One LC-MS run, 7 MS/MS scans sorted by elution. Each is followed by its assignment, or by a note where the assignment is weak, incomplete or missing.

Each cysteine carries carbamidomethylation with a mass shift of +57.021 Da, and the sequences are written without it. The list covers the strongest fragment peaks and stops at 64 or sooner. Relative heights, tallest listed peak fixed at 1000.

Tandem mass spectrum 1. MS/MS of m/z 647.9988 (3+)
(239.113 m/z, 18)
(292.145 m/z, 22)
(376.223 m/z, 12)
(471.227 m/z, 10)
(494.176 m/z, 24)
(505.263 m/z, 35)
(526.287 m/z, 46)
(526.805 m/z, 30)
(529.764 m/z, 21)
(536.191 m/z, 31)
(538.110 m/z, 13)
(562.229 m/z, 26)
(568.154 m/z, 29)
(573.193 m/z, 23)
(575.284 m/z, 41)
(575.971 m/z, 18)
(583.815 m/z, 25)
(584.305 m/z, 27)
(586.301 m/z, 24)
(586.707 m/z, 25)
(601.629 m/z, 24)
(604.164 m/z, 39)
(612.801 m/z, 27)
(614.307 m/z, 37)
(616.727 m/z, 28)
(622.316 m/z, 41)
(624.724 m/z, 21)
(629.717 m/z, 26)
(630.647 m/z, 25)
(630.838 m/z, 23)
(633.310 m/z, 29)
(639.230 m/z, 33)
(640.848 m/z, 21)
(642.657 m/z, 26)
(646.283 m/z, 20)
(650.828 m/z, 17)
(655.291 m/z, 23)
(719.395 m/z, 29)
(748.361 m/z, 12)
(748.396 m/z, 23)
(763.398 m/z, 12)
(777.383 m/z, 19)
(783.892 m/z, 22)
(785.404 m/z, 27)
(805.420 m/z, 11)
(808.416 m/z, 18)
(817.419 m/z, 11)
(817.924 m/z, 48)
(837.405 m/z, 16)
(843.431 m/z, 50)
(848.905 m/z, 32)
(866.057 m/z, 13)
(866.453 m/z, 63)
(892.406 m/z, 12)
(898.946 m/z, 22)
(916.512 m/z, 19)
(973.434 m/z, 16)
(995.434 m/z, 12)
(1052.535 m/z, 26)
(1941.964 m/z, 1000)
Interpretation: THAHTDIN(deam)GKFTLEQTK
Certainty: 70%
Close rivals: THAHTDINGKFTLEQTK isolated at M+1 [15%]
The 1 Da shift has two readings: isotope or deamidation.
Marked peaks (best match): 1941.964 = precursor, 866.453 = y7, 843.431 = y15-H2O^2, 526.287 = y9^2, 575.284 = y10-NH3^2, 505.263 = y4, 719.395 = y6, 583.815 = y10^2, 748.396 = y13^2, 783.892 = b14^2, 292.145 = b3-H2O, 529.764 = b10-H2O^2, 239.113 = b2, 808.416 = y14-NH3^2, 376.223 = y3

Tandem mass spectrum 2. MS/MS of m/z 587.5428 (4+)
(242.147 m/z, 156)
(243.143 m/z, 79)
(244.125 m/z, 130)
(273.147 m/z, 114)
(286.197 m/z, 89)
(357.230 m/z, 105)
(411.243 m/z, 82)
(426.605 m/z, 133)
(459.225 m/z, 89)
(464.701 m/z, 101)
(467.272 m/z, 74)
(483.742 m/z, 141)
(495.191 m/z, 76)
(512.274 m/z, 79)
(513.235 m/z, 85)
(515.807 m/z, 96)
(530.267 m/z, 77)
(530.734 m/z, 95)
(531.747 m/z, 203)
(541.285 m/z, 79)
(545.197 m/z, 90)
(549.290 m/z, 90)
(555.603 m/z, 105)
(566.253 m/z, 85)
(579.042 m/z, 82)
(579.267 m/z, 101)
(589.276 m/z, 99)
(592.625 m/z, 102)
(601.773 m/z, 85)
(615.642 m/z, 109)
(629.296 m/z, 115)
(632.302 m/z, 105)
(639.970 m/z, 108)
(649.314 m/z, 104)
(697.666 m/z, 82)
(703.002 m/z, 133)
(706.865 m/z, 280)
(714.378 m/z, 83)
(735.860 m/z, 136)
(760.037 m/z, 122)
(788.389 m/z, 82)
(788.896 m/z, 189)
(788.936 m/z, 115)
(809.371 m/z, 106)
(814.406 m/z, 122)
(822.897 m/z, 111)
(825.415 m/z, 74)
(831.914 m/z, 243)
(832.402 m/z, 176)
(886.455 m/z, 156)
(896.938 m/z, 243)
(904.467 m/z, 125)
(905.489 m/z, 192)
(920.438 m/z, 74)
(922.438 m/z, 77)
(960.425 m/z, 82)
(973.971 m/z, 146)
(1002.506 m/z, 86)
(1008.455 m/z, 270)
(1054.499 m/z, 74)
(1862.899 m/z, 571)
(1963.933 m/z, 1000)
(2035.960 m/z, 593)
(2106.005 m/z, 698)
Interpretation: AGLAATAESYKQHN(deam)QDLINSSK
Certainty: 35%
Close rivals: AGLAATAESYKQ(deam)HNQDLINSSK [25%]; AGLAATAESYKQHNQDLIN(deam)SSK [5%]
The site of the modification is ambiguous.
Marked peaks (best match): 1963.933 = y17, 2106.005 = y19, 1862.899 = y16, 706.865 = y12^2, 831.914 = y14^2, 242.147 = b3, 886.455 = y8-H2O, 973.971 = y17-NH3^2, 904.467 = y8, 822.897 = y14-H2O^2, 788.389 = y13^2

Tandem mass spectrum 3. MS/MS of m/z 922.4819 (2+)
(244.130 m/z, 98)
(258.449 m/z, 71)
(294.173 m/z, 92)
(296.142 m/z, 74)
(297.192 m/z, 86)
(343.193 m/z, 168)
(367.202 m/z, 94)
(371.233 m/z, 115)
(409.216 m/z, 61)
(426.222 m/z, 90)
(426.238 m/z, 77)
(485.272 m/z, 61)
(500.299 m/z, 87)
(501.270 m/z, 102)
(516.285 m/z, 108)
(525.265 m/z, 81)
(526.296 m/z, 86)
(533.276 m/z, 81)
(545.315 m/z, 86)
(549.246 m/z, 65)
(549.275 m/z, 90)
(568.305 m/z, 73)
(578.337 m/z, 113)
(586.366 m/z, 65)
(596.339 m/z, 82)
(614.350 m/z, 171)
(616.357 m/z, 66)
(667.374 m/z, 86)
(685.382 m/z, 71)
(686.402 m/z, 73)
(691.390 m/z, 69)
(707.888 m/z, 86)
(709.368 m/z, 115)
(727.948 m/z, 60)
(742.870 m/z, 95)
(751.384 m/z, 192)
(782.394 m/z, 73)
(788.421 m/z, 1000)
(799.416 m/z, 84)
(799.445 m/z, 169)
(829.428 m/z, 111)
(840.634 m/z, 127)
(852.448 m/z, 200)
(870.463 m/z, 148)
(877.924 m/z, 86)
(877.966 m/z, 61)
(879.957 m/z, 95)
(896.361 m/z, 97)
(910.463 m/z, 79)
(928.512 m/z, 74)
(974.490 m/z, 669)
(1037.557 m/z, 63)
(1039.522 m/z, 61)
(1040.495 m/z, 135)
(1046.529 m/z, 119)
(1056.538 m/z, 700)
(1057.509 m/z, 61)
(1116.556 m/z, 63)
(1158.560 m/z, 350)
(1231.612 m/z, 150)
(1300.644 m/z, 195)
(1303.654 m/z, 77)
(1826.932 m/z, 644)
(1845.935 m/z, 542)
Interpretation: VSGVSIAANAGQ(deam)PGSASTIR
Certainty: 70%
Marked peaks: 788.421 = y8, 1056.538 = b12, 974.490 = y10, 852.448 = b10-H2O, 751.384 = y16^2, 614.350 = b7, 799.445 = b9, 343.193 = b4, 870.463 = b10, 371.233 = y3-H2O, 829.428 = y18^2, 244.130 = b3, 742.870 = y16-NH3^2, 667.374 = b8-H2O, 596.339 = b7-H2O, 910.463 = b11-NH3, 782.394 = b9-NH3, 685.382 = b8, 1039.522 = b12-NH3

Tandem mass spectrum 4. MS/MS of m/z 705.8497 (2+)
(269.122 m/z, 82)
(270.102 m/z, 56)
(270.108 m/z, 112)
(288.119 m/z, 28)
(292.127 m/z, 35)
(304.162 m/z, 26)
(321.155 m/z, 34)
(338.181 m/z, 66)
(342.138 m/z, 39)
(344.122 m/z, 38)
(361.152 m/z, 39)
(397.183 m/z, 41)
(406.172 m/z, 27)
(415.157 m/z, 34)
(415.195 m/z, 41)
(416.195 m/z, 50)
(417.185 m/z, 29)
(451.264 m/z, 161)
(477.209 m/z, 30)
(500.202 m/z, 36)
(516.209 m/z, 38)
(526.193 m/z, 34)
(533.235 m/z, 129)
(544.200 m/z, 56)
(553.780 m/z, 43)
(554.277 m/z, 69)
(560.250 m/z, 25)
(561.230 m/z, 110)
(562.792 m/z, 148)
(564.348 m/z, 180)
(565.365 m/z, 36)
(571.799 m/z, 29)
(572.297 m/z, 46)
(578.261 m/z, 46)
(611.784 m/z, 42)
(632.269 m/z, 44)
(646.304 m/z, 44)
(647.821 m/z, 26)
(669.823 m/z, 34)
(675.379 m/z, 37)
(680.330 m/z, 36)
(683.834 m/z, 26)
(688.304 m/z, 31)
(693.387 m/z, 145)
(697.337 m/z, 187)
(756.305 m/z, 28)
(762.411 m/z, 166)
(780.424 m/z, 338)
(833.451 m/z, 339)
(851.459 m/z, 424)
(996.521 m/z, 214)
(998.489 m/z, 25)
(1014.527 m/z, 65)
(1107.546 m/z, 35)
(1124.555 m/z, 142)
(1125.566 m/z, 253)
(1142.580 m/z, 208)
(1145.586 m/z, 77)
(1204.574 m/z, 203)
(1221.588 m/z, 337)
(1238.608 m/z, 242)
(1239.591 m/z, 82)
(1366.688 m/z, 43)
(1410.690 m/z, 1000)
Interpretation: unassigned

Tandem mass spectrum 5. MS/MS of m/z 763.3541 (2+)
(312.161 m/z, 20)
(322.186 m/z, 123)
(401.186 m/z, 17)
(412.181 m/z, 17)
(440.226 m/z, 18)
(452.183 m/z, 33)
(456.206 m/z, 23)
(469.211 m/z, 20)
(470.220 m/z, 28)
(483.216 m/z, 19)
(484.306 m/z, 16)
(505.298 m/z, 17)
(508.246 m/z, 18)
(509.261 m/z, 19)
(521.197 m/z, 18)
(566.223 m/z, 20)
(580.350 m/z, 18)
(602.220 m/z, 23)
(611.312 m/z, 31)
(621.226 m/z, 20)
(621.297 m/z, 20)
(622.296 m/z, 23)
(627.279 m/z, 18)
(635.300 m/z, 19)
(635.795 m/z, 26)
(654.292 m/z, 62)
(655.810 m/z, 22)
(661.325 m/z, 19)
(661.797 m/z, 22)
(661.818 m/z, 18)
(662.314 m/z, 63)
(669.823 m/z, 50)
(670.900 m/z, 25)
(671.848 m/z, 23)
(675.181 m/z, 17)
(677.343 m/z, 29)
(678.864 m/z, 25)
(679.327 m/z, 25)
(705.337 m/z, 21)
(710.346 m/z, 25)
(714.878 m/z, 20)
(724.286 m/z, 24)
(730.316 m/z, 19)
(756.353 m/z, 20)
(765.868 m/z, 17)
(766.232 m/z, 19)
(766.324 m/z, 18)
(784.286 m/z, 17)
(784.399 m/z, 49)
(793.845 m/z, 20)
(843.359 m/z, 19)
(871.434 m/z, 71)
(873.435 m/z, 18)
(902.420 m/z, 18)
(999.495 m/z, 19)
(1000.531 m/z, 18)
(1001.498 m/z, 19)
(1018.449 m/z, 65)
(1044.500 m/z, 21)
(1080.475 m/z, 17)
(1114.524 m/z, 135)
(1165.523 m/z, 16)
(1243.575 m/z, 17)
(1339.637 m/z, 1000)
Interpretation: DAPQN(deam)QSLYADFR
Certainty: 90%
Modifications: deamidation on N5
Bonds covered: 7 of 12
Stretches of unproven order: D1-A2, P3-Q4, L8-Y9, A10-D11, F12-R13
Marked peaks: 1339.637 = y11, 1114.524 = y9, 322.186 = y2, 871.434 = y7, 1018.449 = b9, 654.292 = y5-NH3, 784.399 = y6, 724.286 = b7-H2O, 661.797 = y11-NH3^2, 661.325 = y11-H2O^2, 999.495 = y8, 508.246 = y4, 412.181 = b4

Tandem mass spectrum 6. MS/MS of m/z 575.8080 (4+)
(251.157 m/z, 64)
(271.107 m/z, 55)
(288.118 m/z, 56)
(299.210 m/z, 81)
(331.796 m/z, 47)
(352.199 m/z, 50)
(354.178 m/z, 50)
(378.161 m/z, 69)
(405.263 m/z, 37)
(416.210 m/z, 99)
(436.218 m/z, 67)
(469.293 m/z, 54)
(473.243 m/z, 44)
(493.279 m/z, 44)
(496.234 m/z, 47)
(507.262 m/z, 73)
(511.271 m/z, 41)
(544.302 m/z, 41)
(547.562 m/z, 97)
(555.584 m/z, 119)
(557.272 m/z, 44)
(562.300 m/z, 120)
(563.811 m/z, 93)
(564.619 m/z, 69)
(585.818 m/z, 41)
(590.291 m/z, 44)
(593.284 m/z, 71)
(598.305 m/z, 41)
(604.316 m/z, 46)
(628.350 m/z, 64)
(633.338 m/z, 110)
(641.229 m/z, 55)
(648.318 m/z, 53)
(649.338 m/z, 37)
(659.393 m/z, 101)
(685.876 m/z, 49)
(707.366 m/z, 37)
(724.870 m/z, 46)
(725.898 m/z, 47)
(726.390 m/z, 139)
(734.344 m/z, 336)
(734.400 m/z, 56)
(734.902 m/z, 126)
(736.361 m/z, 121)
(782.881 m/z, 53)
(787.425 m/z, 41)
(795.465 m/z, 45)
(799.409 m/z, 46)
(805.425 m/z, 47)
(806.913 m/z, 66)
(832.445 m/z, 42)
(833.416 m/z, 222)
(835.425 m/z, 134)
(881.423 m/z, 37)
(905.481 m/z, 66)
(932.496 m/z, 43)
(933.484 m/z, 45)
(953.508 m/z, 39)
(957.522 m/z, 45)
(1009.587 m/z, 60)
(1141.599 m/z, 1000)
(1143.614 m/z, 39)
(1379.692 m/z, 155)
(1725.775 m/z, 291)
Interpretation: HITVN(-nh3)GEVVNIPSYHLKPGDK
Certainty: 35%
Marked peaks: 1141.599 = y10, 734.344 = b7, 833.416 = b8, 726.390 = int(PSYHLK), 562.300 = y10-H2O^2, 416.210 = y4, 734.400 = y13^2, 352.199 = b3, 725.898 = y13-NH3^2, 805.425 = a8, 957.522 = y8, 932.496 = b9, 544.302 = y5

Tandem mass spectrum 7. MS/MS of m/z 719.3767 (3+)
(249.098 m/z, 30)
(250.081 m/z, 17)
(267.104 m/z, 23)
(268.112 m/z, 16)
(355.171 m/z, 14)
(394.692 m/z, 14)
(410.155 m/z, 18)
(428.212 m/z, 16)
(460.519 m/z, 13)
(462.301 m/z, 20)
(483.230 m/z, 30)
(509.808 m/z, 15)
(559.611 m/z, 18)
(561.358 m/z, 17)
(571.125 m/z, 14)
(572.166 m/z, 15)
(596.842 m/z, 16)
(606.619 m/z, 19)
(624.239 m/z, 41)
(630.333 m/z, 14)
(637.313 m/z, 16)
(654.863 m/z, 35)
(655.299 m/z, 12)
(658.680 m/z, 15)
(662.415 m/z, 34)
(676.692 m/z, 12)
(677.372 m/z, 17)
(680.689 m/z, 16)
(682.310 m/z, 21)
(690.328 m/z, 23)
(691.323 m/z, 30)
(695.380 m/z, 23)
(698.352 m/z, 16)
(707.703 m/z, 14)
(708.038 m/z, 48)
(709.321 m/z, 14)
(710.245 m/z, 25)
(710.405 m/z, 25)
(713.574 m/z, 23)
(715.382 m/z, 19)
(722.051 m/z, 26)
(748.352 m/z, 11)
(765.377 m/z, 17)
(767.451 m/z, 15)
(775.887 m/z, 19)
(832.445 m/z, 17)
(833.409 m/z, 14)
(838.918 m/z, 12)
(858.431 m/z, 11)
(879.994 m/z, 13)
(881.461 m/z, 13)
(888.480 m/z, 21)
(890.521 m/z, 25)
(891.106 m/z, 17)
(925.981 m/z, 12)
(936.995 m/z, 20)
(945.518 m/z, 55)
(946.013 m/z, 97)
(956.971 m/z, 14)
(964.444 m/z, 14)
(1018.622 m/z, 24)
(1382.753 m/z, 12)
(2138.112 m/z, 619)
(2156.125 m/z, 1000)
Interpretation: Q(deam)HNQDLINSSKDLTVLTTK
Certainty: 85%
Close rivals: QHN(deam)QDLINSSKDLTVLTTK [10%]
The site of the modification is ambiguous.
Modifications: deamidation on Q1
Bonds covered: 11 of 18
Stretches of unproven order: Q1-H2, Q4-D5, I7-N8, L16-K19
Marked peaks (best match): 2156.125 = precursor, 946.013 = y17^2 M+1, 945.518 = y17^2, 624.239 = b5, 662.415 = y6, 691.323 = b12^2, 249.098 = b2-H2O, 710.405 = y13^2, 890.521 = y8, 1018.622 = y9, 267.104 = b2, 682.310 = b12-H2O^2, 888.480 = y16^2, 462.301 = y4, 936.995 = y17-NH3^2, 250.081 = b2-NH3, 561.358 = y5, 596.842 = y11^2, 509.808 = y9^2, 964.444 = b8, 879.994 = y16-NH3^2, 838.918 = b15-H2O^2

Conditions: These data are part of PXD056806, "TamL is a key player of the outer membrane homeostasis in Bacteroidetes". The sample was obtained from Flavobacterium johnsoniae. Conditions of this sample: medium: CYE medium. Enzymatic digestion was performed using trypsin. Acquisition instrument: timsTOF Pro.